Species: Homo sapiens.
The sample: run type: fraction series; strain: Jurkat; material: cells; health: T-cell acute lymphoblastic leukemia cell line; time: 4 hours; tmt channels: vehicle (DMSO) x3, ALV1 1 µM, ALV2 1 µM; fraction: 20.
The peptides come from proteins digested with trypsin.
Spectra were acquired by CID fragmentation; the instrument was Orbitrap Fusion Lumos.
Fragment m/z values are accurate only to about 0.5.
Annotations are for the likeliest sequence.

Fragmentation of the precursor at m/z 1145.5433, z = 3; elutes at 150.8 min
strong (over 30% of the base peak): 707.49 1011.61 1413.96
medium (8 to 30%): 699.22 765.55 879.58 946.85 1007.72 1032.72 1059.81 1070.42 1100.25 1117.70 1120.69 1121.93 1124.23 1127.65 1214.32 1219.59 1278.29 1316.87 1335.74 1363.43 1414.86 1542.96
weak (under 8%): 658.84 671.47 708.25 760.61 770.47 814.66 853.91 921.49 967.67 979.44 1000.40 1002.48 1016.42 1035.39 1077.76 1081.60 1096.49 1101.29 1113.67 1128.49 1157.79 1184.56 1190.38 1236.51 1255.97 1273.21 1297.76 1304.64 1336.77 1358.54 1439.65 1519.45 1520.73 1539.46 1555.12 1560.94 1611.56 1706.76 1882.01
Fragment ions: y4 at 765.55 | y5 +N at 879.58 | y6 +Q at 1007.72 | y7 +I at 1120.69 | y9 +PV at 1316.87 | y10 +P at 1413.96 | y10++ at 707.49 | y11 +E at 1542.96 | y23++ at 1539.46 | b10 at 1520.73 | b12 +GE at 1706.76 | b12++ at 853.91 | b13++ +W at 946.85 | b14++ +E at 1011.61 | b15++ +P at 1059.81 | b20++ at 1335.74 | b14-H2O++ at 1002.48 | a4 at 671.47 | y10 13C at 1414.86
Call: K(tmt)PEDWDEEM(ox)DGEWEPPVIQNPEYK(tmt) (prob. 0.55) / (tmt)-KPEDWDEEM(ox)DGEWEPPVIQNPEYK(tmt) (prob. 0.40)
These differ only in where the modification sits.
Protein match: Calreticulin (CALR, P27797); Measured neutral mass: 3433.608 Da